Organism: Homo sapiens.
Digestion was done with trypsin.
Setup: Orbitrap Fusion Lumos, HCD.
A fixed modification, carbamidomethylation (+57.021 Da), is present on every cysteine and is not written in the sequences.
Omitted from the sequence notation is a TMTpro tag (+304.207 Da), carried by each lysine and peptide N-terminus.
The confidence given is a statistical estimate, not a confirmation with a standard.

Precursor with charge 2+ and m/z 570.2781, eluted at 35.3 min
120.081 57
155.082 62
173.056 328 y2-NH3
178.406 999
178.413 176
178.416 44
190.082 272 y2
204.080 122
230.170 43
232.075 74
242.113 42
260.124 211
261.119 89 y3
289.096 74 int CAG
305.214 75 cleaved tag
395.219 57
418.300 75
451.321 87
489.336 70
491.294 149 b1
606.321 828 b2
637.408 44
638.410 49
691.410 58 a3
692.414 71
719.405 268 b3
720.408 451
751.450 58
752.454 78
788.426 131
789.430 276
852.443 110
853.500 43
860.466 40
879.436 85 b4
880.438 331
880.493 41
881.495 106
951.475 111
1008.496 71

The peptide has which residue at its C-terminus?
Residue: asparagine (N).

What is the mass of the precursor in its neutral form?
In daltons, 1138.542, from (m/z − 1.00728) × 2.

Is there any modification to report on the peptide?
Modifications to report: none.

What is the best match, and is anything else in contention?
WDICAGN (confidence 95%)

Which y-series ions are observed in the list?
y2 and y3.

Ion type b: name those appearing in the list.
b1, b2, b3 and b4.